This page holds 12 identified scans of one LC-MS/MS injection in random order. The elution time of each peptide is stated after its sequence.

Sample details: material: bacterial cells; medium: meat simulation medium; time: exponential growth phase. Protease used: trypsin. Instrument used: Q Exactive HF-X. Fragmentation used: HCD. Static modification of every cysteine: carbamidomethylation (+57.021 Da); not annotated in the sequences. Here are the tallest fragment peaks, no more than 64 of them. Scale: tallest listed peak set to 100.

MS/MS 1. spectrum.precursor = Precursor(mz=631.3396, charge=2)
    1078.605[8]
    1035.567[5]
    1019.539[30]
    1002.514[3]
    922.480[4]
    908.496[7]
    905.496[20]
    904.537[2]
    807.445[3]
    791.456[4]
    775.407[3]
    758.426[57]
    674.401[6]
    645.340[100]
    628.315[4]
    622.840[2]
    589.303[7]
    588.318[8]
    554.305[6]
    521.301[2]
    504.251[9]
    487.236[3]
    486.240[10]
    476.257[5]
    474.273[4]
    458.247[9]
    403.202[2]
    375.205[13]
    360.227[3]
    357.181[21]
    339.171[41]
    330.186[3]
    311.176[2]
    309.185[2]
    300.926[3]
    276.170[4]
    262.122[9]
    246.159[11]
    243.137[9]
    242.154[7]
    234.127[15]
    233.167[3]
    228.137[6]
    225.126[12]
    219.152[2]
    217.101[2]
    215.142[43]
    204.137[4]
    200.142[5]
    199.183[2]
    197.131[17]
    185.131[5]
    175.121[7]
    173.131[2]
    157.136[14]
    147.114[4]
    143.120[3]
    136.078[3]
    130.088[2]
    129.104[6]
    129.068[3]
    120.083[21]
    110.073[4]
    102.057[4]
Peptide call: EINFIGNVEAR, high, 99%
Peak annotations: 175.12 y1 | 246.16 y2 | 375.21 y3 | 474.27 y4 | 588.32 y5 | 645.34 y6 | 758.43 y7 | 905.50 y8 | 1019.54 y9 | 243.14 b2 | 357.18 b3 | 504.25 b4 | 628.32 y6-NH3 | 1002.51 y9-NH3 | 225.13 b2-H2O | 339.17 b3-H2O | 486.24 b4-H2O | 102.06 a1 | 215.14 a2 | 476.26 a4 | 200.14 IN-CO internal | 228.14 IN internal | 234.13 NF-CO internal | 262.12 NF internal | 120.08 imm F
Recorded at 49.6 min

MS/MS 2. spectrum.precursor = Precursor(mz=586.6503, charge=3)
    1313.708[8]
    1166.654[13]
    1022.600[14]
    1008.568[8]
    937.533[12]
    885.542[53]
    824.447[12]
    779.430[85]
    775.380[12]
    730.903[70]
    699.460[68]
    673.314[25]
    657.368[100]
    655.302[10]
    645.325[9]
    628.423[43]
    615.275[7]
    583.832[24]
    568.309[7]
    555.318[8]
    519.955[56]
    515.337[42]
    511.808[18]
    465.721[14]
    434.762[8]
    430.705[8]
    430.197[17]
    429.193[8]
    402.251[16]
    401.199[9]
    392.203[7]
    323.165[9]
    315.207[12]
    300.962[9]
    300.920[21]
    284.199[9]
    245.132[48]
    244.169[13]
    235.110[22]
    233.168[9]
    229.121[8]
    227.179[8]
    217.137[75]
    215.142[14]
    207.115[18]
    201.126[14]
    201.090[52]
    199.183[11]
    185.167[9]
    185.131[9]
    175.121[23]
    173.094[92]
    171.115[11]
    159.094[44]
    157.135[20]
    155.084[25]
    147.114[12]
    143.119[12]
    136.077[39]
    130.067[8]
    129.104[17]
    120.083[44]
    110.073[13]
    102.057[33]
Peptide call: AEPFFGSHWAIINLR, high, 99%
Peak annotations: 175.12 y1 | 402.25 y3 | 515.34 y4 | 628.42 y5 | 699.46 y6 | 885.54 y7 | 1022.60 y8 | 511.81 y8(2+) | 555.32 y9(2+) | 1166.65 y10 | 583.83 y10(2+) | 657.37 y11(2+) | 730.90 y12(2+) | 779.43 y13(2+) | 519.96 y13(3+) | 201.09 b2 | 434.76 y7-NH3(2+) | 173.09 a2 | 157.14 AI-CO internal | 185.13 AI internal | 199.18 II-CO internal | 217.14 PF-CO internal | 227.18 II internal | 245.13 PF internal | 392.20 PFF internal | 429.19 FGSH internal | 673.31 PFFGSH internal | 102.06 imm E | 110.07 imm H | 120.08 imm F | 159.09 imm W
Recorded at 58.6 min

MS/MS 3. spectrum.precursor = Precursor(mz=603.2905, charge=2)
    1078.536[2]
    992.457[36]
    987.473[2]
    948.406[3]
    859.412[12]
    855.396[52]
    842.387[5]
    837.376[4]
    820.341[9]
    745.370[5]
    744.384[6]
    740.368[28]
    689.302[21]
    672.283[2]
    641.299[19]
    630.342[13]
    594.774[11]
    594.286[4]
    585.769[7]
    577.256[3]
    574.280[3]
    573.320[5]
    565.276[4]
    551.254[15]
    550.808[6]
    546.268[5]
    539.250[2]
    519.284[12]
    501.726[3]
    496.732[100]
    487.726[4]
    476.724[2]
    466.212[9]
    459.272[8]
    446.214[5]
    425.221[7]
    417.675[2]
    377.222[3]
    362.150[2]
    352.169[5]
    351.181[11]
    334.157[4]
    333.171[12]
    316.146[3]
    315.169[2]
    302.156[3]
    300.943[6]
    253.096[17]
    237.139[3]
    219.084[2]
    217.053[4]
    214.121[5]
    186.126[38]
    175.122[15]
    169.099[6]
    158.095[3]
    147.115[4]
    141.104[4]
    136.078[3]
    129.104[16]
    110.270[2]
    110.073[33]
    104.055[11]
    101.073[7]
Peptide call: NVHDVSESYR, high, 99%
Peak annotations: 175.12 y1 | 425.22 y3 | 641.30 y5 | 740.37 y6 | 855.40 y7 | 992.46 y8 | 496.73 y8(2+) | 546.27 y9(2+) | 214.12 b2 | 351.18 b3 | 466.21 b4 | 565.28 b5 | 158.10 y1-NH3 | 487.73 y8-H2O(2+) | 333.17 b3-H2O | 334.16 b3-NH3 | 186.13 a2 | 594.29 precursor-H2O(2+) | 594.77 precursor-NH3(2+) | 237.14 VH internal | 253.10 HD internal | 352.17 VHD internal | 110.07 imm H | 136.08 imm Y
Recorded at 26.7 min

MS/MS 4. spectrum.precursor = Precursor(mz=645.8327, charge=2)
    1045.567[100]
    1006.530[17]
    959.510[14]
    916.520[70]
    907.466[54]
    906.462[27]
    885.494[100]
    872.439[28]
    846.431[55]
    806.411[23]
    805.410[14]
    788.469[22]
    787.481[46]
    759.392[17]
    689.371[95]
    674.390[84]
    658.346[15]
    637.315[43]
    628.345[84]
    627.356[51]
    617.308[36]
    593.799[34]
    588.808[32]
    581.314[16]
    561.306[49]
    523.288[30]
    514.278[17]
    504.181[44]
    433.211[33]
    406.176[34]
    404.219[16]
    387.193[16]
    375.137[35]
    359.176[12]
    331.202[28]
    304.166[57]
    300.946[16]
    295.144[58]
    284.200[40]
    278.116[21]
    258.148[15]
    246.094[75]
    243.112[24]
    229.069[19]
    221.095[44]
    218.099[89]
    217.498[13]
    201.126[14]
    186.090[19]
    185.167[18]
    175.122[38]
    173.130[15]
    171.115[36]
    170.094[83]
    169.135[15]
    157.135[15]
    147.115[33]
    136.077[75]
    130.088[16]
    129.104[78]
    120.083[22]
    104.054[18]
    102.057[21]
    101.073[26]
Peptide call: NMEEILKEER, high, 99%
Peak annotations: 175.12 y1 | 304.17 y2 | 433.21 y3 | 561.31 y4 | 674.39 y5 | 787.48 y6 | 916.52 y7 | 1045.57 y8 | 523.29 y8(2+) | 588.81 y9(2+) | 246.09 b2 | 375.14 b3 | 504.18 b4 | 514.28 y8-H2O(2+) | 229.07 b2-NH3 | 218.10 a2 | 637.32 precursor-NH3(2+) | 387.19 KEE internal | 102.06 imm E | 104.05 imm M
Recorded at 40.5 min

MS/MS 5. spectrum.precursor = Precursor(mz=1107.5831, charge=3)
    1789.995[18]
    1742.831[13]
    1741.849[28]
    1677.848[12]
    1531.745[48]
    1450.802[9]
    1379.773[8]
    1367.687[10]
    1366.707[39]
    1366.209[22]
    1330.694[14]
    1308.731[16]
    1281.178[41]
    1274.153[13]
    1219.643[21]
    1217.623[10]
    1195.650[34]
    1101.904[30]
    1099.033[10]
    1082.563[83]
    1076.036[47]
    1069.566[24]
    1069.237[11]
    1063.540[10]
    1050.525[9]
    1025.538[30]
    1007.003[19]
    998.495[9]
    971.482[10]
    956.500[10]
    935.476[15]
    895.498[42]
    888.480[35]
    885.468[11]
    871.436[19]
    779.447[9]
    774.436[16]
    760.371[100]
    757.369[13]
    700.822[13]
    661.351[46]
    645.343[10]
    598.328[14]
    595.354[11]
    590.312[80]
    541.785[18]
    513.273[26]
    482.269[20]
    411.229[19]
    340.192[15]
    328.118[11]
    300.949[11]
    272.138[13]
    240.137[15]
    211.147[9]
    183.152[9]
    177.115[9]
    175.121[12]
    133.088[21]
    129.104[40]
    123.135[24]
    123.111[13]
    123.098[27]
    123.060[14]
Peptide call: DRPLYDPVCGSGTIPIEAALIGHNIAPGFNR, high, 99%
Peak annotations: 175.12 y1 | 590.31 y5 | 661.35 y6 | 774.44 y7 | 888.48 y8 | 1025.54 y9 | 513.27 y9(2+) | 1082.56 y10 | 541.79 y10(2+) | 1195.65 y11 | 598.33 y11(2+) | 1308.73 y12 | 1379.77 y13 | 1450.80 y14 | 1790.00 y17 | 895.50 y17(2+) | 1281.18 y25(2+) | 1069.24 y30(3+) | 272.14 b2 | 645.34 b5 | 760.37 b6 | 956.50 b8 | 1531.75 b14 | 871.44 b16(2+) | 971.48 b18(2+) | 1007.00 b19(2+) | 1063.54 b20(2+) | 1274.15 b24(2+) | 1330.69 b25(2+) | 1366.21 b26(2+) | 700.82 b13-H2O(2+) | 757.37 b14-H2O(2+) | 998.50 b19-NH3(2+) | 1101.90 precursor-NH3(3+) | 183.15 PL-CO internal | 211.15 PL internal | 340.19 PIE internal | 411.23 PIEA internal | 482.27 PIEAA internal | 595.35 PIEAAL internal | 1069.57 y30(3+) isotope | 1366.71 b26(2+) isotope
Recorded at 59.6 min

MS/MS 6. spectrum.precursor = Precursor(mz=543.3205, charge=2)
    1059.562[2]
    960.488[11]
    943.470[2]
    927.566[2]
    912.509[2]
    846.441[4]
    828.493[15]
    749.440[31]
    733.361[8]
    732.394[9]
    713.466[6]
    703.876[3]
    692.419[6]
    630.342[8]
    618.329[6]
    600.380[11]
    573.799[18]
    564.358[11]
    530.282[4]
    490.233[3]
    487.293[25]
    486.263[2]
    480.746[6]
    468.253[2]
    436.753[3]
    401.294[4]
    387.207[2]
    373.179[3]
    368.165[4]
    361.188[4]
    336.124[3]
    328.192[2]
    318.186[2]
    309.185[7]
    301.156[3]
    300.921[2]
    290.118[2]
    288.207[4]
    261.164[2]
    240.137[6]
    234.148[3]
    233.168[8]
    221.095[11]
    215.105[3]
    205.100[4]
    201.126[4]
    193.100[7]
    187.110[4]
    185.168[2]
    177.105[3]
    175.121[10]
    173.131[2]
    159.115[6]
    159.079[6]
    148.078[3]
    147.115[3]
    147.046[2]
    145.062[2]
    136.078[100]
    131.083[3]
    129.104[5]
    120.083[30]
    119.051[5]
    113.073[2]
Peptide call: GTVDILPGVSK, high, 99%
Peak annotations: 147.12 y1 | 234.15 y2 | 487.29 y5 | 600.38 y6 | 713.47 y7 | 828.49 y8 | 927.57 y9 | 159.08 b2 | 373.18 b4 | 486.26 b5 | 129.10 y1-H2O | 240.14 b3-H2O | 468.25 b5-H2O | 131.08 a2
Probable co-eluting peptide: YGFISVNLDKEGER [z=3] - 175.12 y1 | 221.10 b2 | 361.19 y3 | 368.17 b3 | 490.23 y4 | 618.33 y5 | 733.36 y6 | 846.44 y7 | 960.49 y8 | 1059.56 y9
Recorded at 47.1 min

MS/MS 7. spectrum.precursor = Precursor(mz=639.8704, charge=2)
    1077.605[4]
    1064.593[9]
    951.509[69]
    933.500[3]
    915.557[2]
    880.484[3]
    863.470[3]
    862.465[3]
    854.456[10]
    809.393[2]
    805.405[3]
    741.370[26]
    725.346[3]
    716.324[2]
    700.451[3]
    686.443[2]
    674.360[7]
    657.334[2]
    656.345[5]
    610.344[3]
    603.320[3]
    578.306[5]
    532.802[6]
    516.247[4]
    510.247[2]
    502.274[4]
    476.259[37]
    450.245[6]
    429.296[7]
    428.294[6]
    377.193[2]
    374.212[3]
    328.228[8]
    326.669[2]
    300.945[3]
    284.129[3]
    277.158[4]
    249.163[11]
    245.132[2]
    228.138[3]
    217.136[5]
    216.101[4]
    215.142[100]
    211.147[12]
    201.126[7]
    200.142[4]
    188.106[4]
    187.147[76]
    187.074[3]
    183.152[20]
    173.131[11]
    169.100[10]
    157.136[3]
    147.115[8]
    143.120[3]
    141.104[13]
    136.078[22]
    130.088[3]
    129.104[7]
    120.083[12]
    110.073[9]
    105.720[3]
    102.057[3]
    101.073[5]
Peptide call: TLLPIYQTAMK, high, 99%
Peak annotations: 147.12 y1 | 450.25 y4 | 578.31 y5 | 741.37 y6 | 854.46 y7 | 951.51 y8 | 476.26 y8(2+) | 1064.59 y9 | 532.80 y9(2+) | 215.14 b2 | 328.23 b3 | 129.10 y1-H2O | 130.09 y1-NH3 | 933.50 y8-H2O | 187.15 a2 | 183.15 LP-CO internal | 211.15 LP internal | 249.16 IY-CO internal | 277.16 IY internal | 374.21 PIY internal | 502.27 PIYQ internal | 603.32 PIYQT internal | 674.36 PIYQTA internal | 101.07 imm Q | 136.08 imm Y
Recorded at 52.9 min

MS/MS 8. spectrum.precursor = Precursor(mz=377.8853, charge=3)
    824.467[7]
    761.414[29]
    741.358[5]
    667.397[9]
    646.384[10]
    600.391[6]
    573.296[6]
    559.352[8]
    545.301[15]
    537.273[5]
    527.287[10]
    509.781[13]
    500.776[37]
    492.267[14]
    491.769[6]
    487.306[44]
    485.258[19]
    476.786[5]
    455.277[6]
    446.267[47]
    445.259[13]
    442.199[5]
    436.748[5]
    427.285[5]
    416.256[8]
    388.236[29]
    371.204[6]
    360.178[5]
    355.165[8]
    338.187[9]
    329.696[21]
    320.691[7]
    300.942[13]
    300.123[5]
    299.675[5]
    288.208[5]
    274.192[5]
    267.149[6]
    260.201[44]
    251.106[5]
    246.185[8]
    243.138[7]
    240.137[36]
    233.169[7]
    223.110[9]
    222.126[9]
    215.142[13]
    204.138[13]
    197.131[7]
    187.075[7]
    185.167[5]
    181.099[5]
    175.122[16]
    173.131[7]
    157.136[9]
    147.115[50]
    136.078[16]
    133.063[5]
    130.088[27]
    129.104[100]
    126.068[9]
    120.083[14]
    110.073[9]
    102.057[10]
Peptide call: IEKDSLGEIK, high, 99%
Peak annotations: 147.12 y1 | 260.20 y2 | 446.27 y4 | 559.35 y5 | 646.38 y6 | 761.41 y7 | 445.26 y8(2+) | 509.78 y9(2+) | 243.14 b2 | 573.30 b5 | 129.10 y1-H2O | 130.09 y1-NH3 | 436.75 y8-NH3(2+) | 500.78 y9-H2O(2+) | 215.14 a2 | 545.30 a5 | 102.06 imm E
Recorded at 33.0 min

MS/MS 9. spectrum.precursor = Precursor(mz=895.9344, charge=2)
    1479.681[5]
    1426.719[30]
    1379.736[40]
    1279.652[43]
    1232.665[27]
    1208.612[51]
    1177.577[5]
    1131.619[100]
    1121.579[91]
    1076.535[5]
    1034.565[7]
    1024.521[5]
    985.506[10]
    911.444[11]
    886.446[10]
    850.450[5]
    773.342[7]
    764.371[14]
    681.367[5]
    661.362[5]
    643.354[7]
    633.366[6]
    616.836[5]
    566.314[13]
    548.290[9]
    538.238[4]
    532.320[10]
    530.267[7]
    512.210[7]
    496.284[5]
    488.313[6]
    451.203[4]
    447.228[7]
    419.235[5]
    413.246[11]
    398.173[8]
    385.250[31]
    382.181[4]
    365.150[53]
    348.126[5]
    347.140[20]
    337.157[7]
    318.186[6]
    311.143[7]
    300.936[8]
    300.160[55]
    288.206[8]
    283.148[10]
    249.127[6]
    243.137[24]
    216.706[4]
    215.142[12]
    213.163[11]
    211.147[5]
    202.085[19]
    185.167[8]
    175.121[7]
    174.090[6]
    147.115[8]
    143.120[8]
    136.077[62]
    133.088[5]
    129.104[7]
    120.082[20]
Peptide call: NSYFASPLFSEMELR, high, 99%
Peak annotations: 175.12 y1 | 288.21 y2 | 548.29 y4 | 764.37 y6 | 911.44 y7 | 1024.52 y8 | 1121.58 y9 | 1208.61 y10 | 1279.65 y11 | 1426.72 y12 | 202.09 b2 | 365.15 b3 | 347.14 b3-H2O | 348.13 b3-NH3 | 174.09 a2 | 337.16 a3 | 211.15 PL internal | 215.14 EL-CO internal | 243.14 EL internal | 283.15 YF-CO internal | 311.14 YF internal | 382.18 YFA internal | 398.17 SYF internal | 120.08 imm F | 136.08 imm Y
Recorded at 61.3 min

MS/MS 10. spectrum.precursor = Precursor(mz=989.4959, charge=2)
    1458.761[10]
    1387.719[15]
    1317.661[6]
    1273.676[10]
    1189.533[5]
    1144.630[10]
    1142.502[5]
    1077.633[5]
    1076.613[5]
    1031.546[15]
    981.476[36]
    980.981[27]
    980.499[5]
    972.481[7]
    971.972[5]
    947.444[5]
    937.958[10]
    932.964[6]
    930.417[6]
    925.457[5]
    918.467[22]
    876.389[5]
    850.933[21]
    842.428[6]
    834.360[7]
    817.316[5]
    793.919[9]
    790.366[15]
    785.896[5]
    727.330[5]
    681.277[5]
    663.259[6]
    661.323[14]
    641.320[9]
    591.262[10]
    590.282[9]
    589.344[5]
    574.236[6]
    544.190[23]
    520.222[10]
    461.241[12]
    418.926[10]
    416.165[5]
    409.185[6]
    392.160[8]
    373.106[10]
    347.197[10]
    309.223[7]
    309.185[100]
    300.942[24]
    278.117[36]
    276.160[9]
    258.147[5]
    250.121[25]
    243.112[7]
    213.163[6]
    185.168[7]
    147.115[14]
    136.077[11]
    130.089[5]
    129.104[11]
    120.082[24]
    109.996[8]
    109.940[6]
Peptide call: NYNQANEIIKEAENAEK, high, 99%
Peak annotations: 147.12 y1 | 276.16 y2 | 347.20 y3 | 461.24 y4 | 590.28 y5 | 661.32 y6 | 790.37 y7 | 918.47 y8 | 1031.55 y9 | 1144.63 y10 | 1273.68 y11 | 1387.72 y12 | 1458.76 y13 | 793.92 y14(2+) | 850.93 y15(2+) | 278.12 b2 | 392.16 b3 | 520.22 b4 | 591.26 b5 | 834.36 b7 | 947.44 b8 | 1317.66 b11 | 129.10 y1-H2O | 130.09 y1-NH3 | 258.15 y2-H2O | 842.43 y15-NH3(2+) | 574.24 b5-NH3 | 817.32 b7-NH3 | 930.42 b8-NH3 | 250.12 a2 | 980.50 precursor-H2O(2+) | 980.98 precursor-NH3(2+) | 243.11 NQ internal | 136.08 imm Y | 981.48 precursor-NH3(2+) isotope
Recorded at 47.3 min

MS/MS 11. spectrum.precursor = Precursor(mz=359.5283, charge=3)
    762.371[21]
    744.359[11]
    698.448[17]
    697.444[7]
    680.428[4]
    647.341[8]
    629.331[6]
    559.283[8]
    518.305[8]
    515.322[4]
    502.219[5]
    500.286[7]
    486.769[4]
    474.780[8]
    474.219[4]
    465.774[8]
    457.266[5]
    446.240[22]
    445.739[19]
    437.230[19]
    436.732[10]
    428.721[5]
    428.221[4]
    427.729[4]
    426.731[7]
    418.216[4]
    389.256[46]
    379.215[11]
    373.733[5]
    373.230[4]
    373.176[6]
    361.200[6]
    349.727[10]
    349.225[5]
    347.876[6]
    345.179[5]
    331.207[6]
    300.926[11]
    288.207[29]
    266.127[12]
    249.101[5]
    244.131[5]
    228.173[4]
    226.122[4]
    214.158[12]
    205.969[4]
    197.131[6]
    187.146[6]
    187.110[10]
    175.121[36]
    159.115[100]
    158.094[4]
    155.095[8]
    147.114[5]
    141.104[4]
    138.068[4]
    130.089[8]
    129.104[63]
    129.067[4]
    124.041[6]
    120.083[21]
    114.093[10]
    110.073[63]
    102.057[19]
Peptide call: SVKDEETIR, high, 99%
Peak annotations: 175.12 y1 | 288.21 y2 | 389.26 y3 | 518.31 y4 | 647.34 y5 | 762.37 y6 | 445.74 y7(2+) | 187.11 b2 | 559.28 b5 | 158.09 y1-NH3 | 500.29 y4-H2O | 629.33 y5-H2O | 744.36 y6-H2O | 373.18 y6-NH3(2+) | 436.73 y7-H2O(2+) | 159.12 a2 | 228.17 VK internal | 244.13 KD internal | 502.22 KDEE internal | 102.06 imm E
Recorded at 25.0 min

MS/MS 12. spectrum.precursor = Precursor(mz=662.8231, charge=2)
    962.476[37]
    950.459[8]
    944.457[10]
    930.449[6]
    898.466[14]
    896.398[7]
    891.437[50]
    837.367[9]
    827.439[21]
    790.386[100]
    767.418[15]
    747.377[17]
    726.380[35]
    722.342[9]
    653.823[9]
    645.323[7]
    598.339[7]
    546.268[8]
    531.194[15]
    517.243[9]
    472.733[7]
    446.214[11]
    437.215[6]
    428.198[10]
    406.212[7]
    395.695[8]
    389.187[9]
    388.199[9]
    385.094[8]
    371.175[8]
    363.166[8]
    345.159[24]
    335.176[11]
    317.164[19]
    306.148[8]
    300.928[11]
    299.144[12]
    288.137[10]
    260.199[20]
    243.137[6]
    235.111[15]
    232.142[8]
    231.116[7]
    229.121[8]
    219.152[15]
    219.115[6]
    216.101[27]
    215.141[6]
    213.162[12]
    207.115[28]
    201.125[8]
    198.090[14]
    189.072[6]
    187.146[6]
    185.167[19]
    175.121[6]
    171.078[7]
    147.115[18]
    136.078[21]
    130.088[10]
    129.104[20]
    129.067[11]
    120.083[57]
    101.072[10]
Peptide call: GASFATPNM[Oxidation]GDIK, high, 99%
Peak annotations: 147.12 y1 | 260.20 y2 | 790.39 y7 | 395.70 y7(2+) | 891.44 y8 | 446.21 y8(2+) | 962.48 y9 | 129.07 b2 | 216.10 b3 | 363.17 b4 | 129.10 y1-H2O | 130.09 y1-NH3 | 827.44 y8-CH4SO | 437.22 y8-H2O(2+) | 944.46 y9-H2O | 472.73 y9-H2O(2+) | 546.27 y10-H2O(2+) | 198.09 b3-H2O | 345.16 b4-H2O | 517.24 b6-H2O | 101.07 a2 | 335.18 a4 | 653.82 precursor-H2O(2+) | 201.13 DI-CO internal | 207.12 SF-CO internal | 219.12 FA internal | 229.12 DI internal | 235.11 SF internal | 288.14 ASF-H2O internal | 306.15 ASF internal | 531.19 PNM[Oxidation]GD internal | 120.08 imm F
Recorded at 37.3 min